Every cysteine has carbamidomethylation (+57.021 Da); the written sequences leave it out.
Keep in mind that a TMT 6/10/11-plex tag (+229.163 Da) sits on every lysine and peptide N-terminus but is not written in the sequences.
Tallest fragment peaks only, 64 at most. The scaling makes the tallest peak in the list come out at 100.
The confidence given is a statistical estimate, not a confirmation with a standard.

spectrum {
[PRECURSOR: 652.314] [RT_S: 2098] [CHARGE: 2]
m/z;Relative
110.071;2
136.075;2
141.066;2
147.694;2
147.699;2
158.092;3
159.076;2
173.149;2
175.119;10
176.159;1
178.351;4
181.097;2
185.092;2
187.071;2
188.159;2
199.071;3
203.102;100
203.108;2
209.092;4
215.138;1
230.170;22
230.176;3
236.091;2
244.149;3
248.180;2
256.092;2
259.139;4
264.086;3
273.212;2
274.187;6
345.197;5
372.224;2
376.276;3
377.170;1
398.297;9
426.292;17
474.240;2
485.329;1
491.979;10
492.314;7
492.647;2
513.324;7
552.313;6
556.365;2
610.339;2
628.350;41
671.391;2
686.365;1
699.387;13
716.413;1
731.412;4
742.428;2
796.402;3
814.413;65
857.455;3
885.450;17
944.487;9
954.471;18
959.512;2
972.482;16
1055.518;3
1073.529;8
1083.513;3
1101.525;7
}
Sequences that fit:
- PVSDADASEPS (99%)
PTMs: only the fixed ones
Molecular formula: C51[13C]4H87N12[15N]O23
Calculated monoisotopic mass: 1302.6142 Da
Share of listed intensity explained: 75%
Cleavages seen: 8 of 10
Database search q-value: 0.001
Protein match: Golgi reassembly-stacking protein 2 (Gorasp2, Q99JX3)
Protein positions: 441-451
Residues whose order the peaks leave open: P1-V2, P10-S11
Assigned peaks: 203.102 = y2; 814.413 = b6; 628.350 = b4; 230.170 = cleaved tag; 954.471 = b8-H2O; 885.450 = b7; 426.292 = b2; 972.482 = b8; 699.387 = b5; 398.297 = a2; 944.487 = a8; 1073.529 = a9; 513.324 = b3; 1101.525 = b9; 1083.513 = b9-H2O; 857.455 = a7; 796.402 = b6-H2O; 187.071 = internal DA; 671.391 = a5; 185.092 = y2-H2O; 159.076 = internal AS; 141.066 = internal AS-H2O; 610.339 = b4-H2O; 485.329 = a3

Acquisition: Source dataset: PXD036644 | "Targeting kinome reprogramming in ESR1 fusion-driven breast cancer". The study covers Homo sapiens and Mus musculus. Recorded for this sample: material: patient-derived xenograft tumor; clinical group: ER-positive breast cancer; fraction: 04. Proteins were digested with trypsin. MS/MS on LTQ Orbitrap, fragmentation by HCD.